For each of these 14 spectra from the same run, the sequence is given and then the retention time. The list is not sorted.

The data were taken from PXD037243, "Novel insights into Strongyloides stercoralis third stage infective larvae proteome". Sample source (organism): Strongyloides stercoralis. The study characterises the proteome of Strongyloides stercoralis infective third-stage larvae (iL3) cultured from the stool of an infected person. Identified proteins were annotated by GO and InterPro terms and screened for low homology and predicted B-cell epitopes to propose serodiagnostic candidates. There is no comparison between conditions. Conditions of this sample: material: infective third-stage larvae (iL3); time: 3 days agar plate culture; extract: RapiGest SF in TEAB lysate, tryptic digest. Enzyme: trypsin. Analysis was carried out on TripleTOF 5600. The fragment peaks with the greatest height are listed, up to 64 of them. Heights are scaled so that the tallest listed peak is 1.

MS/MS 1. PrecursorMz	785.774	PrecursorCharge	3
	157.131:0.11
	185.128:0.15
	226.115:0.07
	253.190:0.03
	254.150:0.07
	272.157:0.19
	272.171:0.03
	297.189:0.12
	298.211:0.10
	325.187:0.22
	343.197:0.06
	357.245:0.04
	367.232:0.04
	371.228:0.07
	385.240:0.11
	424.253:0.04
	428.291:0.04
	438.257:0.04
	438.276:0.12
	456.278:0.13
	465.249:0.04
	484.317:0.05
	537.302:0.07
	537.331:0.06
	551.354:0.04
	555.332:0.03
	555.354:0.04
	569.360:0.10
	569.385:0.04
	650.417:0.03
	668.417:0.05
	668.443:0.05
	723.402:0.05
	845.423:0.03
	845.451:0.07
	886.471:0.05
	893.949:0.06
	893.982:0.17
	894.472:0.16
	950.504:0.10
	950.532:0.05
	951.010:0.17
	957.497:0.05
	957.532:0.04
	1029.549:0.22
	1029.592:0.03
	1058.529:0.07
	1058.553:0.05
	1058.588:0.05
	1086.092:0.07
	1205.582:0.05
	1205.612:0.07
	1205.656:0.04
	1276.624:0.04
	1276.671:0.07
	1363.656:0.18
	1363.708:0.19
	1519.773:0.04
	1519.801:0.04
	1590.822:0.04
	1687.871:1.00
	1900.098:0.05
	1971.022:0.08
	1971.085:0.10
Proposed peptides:
1. ALLSALVPAGVSAFTAYSVFKDK: confident
Matched peaks: 537.302: y4; 723.402: y6; 886.471: y7; 957.497: y8; 1058.553: y9; 1205.612: y10; 1276.671: y11; 1363.708: y12; 1519.773: y14; 1590.822: y15; 1687.871: y16; 893.982: y17++; 950.504: y18++; 1971.085: y19; 1029.549: y20++; 1086.092: y21++; 185.128: b2; 298.211: b3; 385.240: b4; 456.278: b5; 569.360: b6; 668.443: b7; 367.232: b4-H2O; 438.276: b5-H2O; 551.354: b6-H2O; 650.417: b7-H2O; 157.131: a2; 325.187: internal VPAG; 371.228: internal SALV; 951.010: y18++ isotope
Recorded at 21.4 min

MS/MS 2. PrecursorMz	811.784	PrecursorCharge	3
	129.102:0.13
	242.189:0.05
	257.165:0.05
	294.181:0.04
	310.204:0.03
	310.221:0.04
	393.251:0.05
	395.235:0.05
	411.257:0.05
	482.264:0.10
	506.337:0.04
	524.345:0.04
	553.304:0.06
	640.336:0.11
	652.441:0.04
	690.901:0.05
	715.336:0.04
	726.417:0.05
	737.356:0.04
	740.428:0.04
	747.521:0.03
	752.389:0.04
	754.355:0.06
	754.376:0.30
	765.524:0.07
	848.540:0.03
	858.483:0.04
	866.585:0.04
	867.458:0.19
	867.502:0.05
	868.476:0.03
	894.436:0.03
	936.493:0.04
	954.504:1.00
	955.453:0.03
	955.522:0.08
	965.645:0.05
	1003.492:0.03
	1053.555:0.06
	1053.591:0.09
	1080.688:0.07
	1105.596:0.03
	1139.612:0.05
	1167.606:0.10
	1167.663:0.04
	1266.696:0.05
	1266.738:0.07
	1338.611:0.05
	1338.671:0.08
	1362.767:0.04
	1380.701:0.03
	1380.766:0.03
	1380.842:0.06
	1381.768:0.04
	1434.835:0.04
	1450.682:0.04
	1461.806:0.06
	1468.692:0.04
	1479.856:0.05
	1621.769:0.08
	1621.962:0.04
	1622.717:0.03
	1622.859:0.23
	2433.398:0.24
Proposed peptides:
1. IKPVLTITVDGENVSINSASTFK: confident
Matched peaks: 294.181: y2; 395.235: y3; 482.264: y4; 553.304: y5; 640.336: y6; 754.376: y7; 867.458: y8; 954.504: y9; 1053.555: y10; 1167.606: y11; 1468.692: y14; 242.189: b2; 652.441: b6; 765.524: b7; 866.585: b8; 965.645: b9; 1080.688: b10; 1266.738: b12; 1380.766: b13; 690.901: b13++; 1479.856: b14; 740.428: b14++; 129.102: y1-H2O; 737.356: y7-NH3; 936.493: y9-H2O; 1450.682: y14-H2O; 747.521: b7-H2O; 1362.767: b13-H2O; 1461.806: b14-H2O; 524.345: internal PVLTI; 1381.768: b13 isotope
Recorded at 16.2 min

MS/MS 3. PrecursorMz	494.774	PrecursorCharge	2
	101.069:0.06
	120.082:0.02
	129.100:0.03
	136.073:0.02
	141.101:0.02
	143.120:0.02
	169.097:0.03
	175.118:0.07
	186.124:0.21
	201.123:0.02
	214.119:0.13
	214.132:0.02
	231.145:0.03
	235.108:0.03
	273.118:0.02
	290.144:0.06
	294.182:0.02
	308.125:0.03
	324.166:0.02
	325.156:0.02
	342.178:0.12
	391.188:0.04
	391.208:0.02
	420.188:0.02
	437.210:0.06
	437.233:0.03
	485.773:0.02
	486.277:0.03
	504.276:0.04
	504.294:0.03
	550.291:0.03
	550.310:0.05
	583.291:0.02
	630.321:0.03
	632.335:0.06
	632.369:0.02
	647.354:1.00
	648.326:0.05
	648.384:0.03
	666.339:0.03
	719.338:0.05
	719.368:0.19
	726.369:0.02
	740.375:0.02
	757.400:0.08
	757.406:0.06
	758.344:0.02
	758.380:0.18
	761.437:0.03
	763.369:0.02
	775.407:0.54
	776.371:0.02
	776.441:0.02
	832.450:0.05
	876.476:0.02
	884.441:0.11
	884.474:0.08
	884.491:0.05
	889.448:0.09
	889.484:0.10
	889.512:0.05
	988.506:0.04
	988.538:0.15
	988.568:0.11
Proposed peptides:
1. VGLSQLTDR: confident
Matched peaks: 175.118: y1; 290.144: y2; 391.188: y3; 504.276: y4; 632.335: y5; 719.368: y6; 832.450: y7; 889.484: y8; 273.118: y2-NH3; 129.100: a2; 485.773: precursor-H2O++; 988.538: precursor; 101.069: imm(Q)
Recorded at 9.9 min

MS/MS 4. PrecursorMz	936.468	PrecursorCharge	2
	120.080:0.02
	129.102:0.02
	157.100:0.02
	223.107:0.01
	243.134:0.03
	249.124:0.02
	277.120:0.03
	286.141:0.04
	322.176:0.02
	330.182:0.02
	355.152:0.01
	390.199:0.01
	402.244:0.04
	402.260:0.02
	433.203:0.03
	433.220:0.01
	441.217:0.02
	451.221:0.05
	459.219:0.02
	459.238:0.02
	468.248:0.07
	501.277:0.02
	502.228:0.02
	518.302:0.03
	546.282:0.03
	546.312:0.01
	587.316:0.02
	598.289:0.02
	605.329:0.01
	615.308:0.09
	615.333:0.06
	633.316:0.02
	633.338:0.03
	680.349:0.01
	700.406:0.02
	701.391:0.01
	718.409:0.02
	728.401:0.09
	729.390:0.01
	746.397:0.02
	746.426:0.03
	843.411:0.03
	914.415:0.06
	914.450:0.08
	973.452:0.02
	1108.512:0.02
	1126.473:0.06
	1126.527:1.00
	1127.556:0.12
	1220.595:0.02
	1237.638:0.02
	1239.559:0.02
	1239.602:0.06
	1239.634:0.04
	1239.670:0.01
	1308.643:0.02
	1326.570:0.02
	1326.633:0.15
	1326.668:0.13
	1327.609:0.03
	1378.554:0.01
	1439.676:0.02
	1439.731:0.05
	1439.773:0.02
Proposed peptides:
1. GVEFLSIPDAYYDNLR: confident
Matched peaks: 402.244: y3; 680.349: y5; 843.411: y6; 914.450: y7; 1126.527: y9; 1239.602: y10; 1326.633: y11; 1439.731: y12; 157.100: b2; 286.141: b3; 433.203: b4; 546.282: b5; 633.316: b6; 746.397: b7; 1108.512: y9-H2O; 1308.643: y11-H2O; 615.308: b6-H2O; 728.401: b7-H2O; 129.102: a2; 518.302: a5; 605.329: a6; 249.124: internal EF-CO; 277.120: internal EF; 120.080: imm(F)
Recorded at 18.5 min

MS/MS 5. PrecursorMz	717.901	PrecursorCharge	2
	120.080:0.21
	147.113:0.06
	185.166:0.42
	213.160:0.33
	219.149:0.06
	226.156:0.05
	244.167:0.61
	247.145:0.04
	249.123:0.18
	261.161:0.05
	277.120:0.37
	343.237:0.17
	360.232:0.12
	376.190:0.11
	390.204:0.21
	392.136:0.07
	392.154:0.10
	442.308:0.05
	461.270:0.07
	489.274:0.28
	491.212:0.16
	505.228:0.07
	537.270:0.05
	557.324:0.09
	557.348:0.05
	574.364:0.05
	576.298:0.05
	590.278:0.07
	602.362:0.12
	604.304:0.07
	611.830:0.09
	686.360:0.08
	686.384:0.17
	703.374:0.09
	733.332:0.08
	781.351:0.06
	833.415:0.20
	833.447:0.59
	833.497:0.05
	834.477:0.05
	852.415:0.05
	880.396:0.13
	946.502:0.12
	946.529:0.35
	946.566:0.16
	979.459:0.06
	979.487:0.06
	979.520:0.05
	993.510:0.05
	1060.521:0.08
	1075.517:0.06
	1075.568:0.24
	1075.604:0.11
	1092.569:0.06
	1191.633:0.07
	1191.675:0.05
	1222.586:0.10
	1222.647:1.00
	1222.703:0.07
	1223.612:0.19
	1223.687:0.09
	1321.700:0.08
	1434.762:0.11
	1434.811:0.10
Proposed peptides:
1. IVFELFEDVVPK: confident
Matched peaks: 147.113: y1; 244.167: y2; 343.237: y3; 442.308: y4; 557.324: y5; 686.360: y6; 833.447: y7; 946.529: y8; 1075.568: y9; 1222.647: y10; 611.830: y10++; 1321.700: y11; 213.160: b2; 360.232: b3; 489.274: b4; 602.362: b5; 993.510: b8; 1092.569: b9; 1191.633: b10; 226.156: y2-H2O; 185.166: a2; 574.364: a5; 219.149: internal VF-CO; 247.145: internal VF; 249.123: internal FE-CO; 261.161: internal LF; 277.120: internal FE; 376.190: internal VFE; 390.204: internal FEL; 505.228: internal LFED; 537.270: internal FELF; 120.080: imm(F)
Recorded at 20.4 min

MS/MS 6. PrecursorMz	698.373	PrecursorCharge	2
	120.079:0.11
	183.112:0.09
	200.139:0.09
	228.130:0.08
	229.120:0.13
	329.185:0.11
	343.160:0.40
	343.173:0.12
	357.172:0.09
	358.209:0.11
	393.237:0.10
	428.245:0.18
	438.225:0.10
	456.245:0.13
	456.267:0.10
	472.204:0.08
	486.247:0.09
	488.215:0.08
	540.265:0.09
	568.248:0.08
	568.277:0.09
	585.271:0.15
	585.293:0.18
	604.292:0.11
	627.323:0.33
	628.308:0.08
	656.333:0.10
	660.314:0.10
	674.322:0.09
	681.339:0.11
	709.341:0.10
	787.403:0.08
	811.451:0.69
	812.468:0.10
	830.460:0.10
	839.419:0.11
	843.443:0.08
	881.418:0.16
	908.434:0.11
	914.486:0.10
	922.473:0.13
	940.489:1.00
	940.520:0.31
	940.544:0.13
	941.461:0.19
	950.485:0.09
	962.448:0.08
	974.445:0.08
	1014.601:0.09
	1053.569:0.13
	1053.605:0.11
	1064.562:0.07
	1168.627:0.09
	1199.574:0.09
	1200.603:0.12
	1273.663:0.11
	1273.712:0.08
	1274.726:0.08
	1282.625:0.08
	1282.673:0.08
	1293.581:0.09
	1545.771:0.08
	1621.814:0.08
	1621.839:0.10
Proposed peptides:
1. LDNIEIASFAFR: confident
Matched peaks: 627.323: y5; 811.451: y7; 940.489: y8; 1053.569: y9; 1282.625: y11; 229.120: b2; 343.160: b3; 456.245: b4; 585.293: b5; 922.473: y8-H2O; 681.339: b6-NH3; 839.419: b8-NH3; 472.204: internal DNIE; 120.079: imm(F)
Recorded at 17.2 min

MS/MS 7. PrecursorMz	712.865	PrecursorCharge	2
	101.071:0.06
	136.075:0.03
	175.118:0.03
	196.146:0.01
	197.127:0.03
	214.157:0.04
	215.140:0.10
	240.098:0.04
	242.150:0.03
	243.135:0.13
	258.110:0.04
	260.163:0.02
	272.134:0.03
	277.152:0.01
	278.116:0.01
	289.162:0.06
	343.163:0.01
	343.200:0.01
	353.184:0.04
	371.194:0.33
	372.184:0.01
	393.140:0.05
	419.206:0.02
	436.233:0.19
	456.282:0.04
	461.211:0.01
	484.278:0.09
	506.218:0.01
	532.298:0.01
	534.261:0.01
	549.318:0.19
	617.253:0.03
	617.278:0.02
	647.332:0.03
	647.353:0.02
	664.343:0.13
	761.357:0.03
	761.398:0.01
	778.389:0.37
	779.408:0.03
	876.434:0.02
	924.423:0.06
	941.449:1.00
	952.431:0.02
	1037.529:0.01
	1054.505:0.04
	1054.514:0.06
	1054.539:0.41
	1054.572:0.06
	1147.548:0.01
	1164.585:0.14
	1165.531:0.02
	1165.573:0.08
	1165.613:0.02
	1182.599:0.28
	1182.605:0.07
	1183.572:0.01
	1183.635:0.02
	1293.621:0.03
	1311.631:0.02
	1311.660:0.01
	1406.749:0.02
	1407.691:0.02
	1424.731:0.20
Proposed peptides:
1. LEQIYNDIFNR: confident
Matched peaks: 175.118: y1; 289.162: y2; 436.233: y3; 549.318: y4; 664.343: y5; 778.389: y6; 941.449: y7; 1054.539: y8; 1182.599: y9; 1311.631: y10; 243.135: b2; 371.194: b3; 484.278: b4; 647.332: b5; 761.398: b6; 272.134: y2-NH3; 419.206: y3-NH3; 532.298: y4-NH3; 761.357: y6-NH3; 924.423: y7-NH3; 1164.585: y9-H2O; 1165.573: y9-NH3; 1293.621: y10-H2O; 353.184: b3-H2O; 215.140: a2; 343.200: a3; 456.282: a4; 1424.731: precursor; 214.157: internal QI-CO; 240.098: internal EQ-H2O; 242.150: internal QI; 258.110: internal EQ; 278.116: internal YN; 343.163: internal NDI; 393.140: internal YND; 534.261: internal EQIY; 101.071: imm(Q); 136.075: imm(Y)
Recorded at 14.6 min

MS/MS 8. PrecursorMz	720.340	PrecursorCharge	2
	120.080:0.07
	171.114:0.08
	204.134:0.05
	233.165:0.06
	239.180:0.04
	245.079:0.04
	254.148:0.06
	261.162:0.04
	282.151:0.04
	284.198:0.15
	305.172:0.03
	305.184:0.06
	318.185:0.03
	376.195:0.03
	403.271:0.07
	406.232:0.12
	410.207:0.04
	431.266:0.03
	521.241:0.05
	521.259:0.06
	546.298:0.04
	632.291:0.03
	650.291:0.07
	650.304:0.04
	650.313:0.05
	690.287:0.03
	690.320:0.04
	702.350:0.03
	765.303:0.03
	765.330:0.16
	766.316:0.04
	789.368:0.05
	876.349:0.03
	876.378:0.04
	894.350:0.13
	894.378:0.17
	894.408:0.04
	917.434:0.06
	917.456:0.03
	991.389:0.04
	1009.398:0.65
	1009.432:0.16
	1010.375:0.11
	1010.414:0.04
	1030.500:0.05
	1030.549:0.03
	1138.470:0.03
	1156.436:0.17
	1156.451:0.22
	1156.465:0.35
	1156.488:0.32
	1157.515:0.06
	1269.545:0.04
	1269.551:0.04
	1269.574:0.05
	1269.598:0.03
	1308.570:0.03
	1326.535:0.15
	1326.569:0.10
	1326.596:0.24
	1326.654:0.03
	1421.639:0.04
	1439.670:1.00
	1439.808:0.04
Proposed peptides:
1. IGLFDEDEDTTGK: confident
Matched peaks: 204.134: y2; 305.184: y3; 406.232: y4; 521.259: y5; 650.304: y6; 765.330: y7; 894.378: y8; 1009.398: y9; 1156.465: y10; 1269.551: y11; 1326.569: y12; 171.114: b2; 284.198: b3; 431.266: b4; 546.298: b5; 632.291: y6-H2O; 876.349: y8-H2O; 991.389: y9-H2O; 1138.470: y10-H2O; 1308.570: y12-H2O; 403.271: a4; 1439.670: precursor; 318.185: internal GLF; 120.080: imm(F)
Recorded at 11.8 min

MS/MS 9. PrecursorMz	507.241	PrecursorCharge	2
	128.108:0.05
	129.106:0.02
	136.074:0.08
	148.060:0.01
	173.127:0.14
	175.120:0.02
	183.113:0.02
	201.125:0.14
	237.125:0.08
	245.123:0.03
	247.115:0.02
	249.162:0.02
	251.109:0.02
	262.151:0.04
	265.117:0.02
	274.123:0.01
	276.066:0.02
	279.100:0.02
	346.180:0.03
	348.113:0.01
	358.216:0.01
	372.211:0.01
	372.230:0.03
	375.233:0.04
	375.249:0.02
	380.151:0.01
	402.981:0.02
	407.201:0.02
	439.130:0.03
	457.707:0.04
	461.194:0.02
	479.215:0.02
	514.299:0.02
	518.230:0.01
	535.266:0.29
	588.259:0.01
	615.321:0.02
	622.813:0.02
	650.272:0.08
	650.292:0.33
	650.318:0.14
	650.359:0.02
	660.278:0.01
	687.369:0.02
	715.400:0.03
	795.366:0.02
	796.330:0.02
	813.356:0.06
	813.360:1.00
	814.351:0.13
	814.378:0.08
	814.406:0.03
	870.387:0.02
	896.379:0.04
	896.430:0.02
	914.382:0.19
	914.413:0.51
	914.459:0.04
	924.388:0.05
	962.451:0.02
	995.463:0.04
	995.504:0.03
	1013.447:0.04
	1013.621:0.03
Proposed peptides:
1. VTYDC[Carbamidomethyl]LSR: confident
Matched peaks: 175.120: y1; 262.151: y2; 375.233: y3; 535.266: y4; 650.292: y5; 813.356: y6; 914.413: y7; 457.707: y7++; 201.125: b2; 479.215: b4; 245.123: y2-NH3; 796.330: y6-NH3; 896.379: y7-H2O; 183.113: b2-H2O; 346.180: b3-H2O; 173.127: a2; 237.125: internal TY-CO; 265.117: internal TY; 274.123: internal C[Carbamidomethyl]L; 276.066: internal DC[Carbamidomethyl]; 279.100: internal YD; 439.130: internal YDC[Carbamidomethyl]; 136.074: imm(Y)
Recorded at 7.4 min

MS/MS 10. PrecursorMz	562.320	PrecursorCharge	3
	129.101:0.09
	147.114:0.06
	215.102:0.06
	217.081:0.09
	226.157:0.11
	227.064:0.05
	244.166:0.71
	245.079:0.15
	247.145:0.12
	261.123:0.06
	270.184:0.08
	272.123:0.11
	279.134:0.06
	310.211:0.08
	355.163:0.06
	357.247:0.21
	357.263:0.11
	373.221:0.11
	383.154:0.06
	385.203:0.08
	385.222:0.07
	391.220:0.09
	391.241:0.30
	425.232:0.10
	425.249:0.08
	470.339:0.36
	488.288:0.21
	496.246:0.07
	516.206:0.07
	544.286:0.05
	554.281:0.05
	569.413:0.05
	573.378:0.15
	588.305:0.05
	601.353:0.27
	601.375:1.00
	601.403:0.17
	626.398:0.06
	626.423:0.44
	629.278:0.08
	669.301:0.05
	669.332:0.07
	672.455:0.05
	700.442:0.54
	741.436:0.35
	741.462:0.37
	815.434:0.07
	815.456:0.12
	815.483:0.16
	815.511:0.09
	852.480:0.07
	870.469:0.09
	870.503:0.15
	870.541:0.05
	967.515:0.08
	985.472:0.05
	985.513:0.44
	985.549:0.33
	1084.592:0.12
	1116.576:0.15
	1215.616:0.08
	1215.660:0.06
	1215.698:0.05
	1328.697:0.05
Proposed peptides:
1. KVYPIVDEDGVLLPK: confident
Matched peaks: 147.114: y1; 244.166: y2; 357.247: y3; 470.339: y4; 569.413: y5; 626.423: y6; 741.462: y7; 870.503: y8; 985.513: y9; 1084.592: y10; 391.241: b3; 488.288: b4; 601.375: b5; 700.442: b6; 815.456: b7; 1116.576: b10; 1215.616: b11; 1328.697: b12; 129.101: y1-H2O; 226.157: y2-H2O; 852.480: y8-H2O; 967.515: y9-H2O; 373.221: b3-H2O; 573.378: a5; 215.102: internal VD; 217.081: internal DE-CO; 245.079: internal DE; 261.123: internal YP; 270.184: internal GVL; 272.123: internal DGV; 310.211: internal PIV; 554.281: internal PIVDE
Recorded at 13.7 min

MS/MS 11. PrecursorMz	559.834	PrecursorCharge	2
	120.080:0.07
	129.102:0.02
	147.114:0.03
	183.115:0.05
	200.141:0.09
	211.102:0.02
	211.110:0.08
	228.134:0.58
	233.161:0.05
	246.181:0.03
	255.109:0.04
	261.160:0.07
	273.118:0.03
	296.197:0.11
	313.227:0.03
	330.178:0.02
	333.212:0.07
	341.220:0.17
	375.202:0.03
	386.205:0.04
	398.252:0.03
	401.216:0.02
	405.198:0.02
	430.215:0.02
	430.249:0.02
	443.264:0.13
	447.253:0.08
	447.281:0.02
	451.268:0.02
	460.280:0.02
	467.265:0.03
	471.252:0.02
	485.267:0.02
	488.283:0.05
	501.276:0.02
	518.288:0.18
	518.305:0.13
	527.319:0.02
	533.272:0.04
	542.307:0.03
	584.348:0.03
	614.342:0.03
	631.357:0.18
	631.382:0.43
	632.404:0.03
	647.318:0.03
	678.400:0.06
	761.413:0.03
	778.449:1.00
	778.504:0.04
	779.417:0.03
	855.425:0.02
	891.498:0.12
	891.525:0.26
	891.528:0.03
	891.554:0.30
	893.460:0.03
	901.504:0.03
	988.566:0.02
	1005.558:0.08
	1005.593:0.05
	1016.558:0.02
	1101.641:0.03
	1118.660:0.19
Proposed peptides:
1. LNIFLANSVK: confident
Matched peaks: 147.114: y1; 246.181: y2; 333.212: y3; 447.253: y4; 518.288: y5; 631.382: y6; 778.449: y7; 891.528: y8; 1005.558: y9; 228.134: b2; 341.220: b3; 488.283: b4; 129.102: y1-H2O; 501.276: y5-NH3; 614.342: y6-NH3; 761.413: y7-NH3; 988.566: y9-NH3; 211.110: b2-NH3; 471.252: b4-NH3; 584.348: b5-NH3; 200.141: a2; 313.227: a3; 1118.660: precursor; 255.109: internal ANS-H2O; 261.160: internal IF; 273.118: internal ANS; 375.202: internal NIF; 386.205: internal LANS; 120.080: imm(F)
Recorded at 14.1 min

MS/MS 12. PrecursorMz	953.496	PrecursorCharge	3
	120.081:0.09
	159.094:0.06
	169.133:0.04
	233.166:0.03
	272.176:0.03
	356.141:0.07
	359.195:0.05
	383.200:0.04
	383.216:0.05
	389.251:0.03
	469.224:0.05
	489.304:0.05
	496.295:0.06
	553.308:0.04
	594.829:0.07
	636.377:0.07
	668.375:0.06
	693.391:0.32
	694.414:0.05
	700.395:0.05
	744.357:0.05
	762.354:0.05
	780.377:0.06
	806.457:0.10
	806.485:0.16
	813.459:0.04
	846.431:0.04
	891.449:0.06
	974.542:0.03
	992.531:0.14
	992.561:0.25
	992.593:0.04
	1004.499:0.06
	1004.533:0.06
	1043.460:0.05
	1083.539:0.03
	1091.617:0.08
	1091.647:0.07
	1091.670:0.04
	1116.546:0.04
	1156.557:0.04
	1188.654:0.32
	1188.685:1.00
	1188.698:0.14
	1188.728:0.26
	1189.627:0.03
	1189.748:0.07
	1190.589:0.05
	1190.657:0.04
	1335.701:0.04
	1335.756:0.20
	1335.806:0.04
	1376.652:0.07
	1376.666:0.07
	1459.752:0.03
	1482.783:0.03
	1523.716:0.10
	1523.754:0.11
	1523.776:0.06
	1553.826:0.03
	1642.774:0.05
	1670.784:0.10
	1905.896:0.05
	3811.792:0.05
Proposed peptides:
1. IFKM[Oxidation]PEELWDAFFPVWLGFLQTK: probable
Matched peaks: 489.304: y4; 636.377: y5; 693.391: y6; 806.485: y7; 992.561: y8; 1091.617: y9; 1188.685: y10; 1335.756: y11; 668.375: y11++; 1553.826: y13; 389.251: b3; 1004.499: b8; 1190.589: b9; 1376.652: b11; 1523.716: b12; 762.354: b12++; 1670.784: b13; 1083.539: b17++; 359.195: y3-NH3; 974.542: y8-H2O; 233.166: a2; 356.141: internal PEE; 553.308: internal PVWLG; 120.081: imm(F); 159.094: imm(W)
Recorded at 27.0 min

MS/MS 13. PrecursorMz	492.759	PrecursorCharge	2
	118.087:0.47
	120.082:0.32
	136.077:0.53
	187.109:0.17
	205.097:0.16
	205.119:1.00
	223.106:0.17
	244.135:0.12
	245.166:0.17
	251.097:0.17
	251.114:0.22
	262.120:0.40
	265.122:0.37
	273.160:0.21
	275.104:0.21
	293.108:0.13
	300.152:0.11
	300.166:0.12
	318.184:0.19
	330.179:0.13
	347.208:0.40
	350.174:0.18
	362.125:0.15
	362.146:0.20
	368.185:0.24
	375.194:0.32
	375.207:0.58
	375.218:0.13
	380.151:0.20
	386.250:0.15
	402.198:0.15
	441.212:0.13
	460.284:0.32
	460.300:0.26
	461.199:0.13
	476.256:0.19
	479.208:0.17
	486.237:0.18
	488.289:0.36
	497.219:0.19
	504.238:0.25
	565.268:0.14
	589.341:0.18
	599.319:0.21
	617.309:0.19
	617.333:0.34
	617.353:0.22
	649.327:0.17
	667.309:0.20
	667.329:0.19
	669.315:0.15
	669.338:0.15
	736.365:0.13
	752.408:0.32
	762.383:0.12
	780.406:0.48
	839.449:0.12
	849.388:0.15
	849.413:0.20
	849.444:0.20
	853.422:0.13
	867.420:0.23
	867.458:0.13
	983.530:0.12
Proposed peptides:
1. IGFGIEYSV: confident
Matched peaks: 118.087: y1; 205.119: y2; 368.185: y3; 497.219: y4; 667.329: y6; 318.184: b3; 375.207: b4; 488.289: b5; 617.333: b6; 780.406: b7; 867.420: b8; 187.109: y2-H2O; 350.174: y3-H2O; 479.208: y4-H2O; 649.327: y6-H2O; 853.422: y8-H2O; 300.166: b3-H2O; 599.319: b6-H2O; 762.383: b7-H2O; 849.413: b8-H2O; 347.208: a4; 589.341: a6; 205.097: internal GF; 262.120: internal GFG; 120.082: imm(F); 136.077: imm(Y)
Recorded at 16.9 min

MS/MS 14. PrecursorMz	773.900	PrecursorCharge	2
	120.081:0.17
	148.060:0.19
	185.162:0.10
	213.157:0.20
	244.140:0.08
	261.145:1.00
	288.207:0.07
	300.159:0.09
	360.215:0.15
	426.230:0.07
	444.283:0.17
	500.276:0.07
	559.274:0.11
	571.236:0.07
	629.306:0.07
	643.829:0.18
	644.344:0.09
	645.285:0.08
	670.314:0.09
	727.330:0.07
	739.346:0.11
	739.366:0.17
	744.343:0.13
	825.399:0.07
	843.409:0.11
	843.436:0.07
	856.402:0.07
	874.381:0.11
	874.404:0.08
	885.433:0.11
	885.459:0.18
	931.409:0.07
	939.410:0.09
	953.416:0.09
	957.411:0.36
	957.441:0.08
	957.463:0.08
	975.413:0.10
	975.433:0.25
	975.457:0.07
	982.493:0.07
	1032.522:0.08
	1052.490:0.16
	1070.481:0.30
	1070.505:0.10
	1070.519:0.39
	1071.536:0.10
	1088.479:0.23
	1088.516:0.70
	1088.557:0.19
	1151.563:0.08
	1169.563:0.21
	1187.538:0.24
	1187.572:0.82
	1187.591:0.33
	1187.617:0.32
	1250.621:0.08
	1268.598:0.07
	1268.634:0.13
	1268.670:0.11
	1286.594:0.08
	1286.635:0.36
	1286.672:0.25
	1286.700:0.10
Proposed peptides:
1. VGSTVDEGETLVVLE: confident
Matched peaks: 148.060: y1; 261.145: y2; 360.215: y3; 559.274: b6; 874.381: b9; 975.433: b10; 1088.516: b11; 1187.572: b12; 1286.635: b13; 426.230: b5-H2O; 670.314: b7-H2O; 727.330: b8-H2O; 957.411: b10-H2O; 1070.505: b11-H2O; 1169.563: b12-H2O; 1268.634: b13-H2O
Recorded at 15.5 min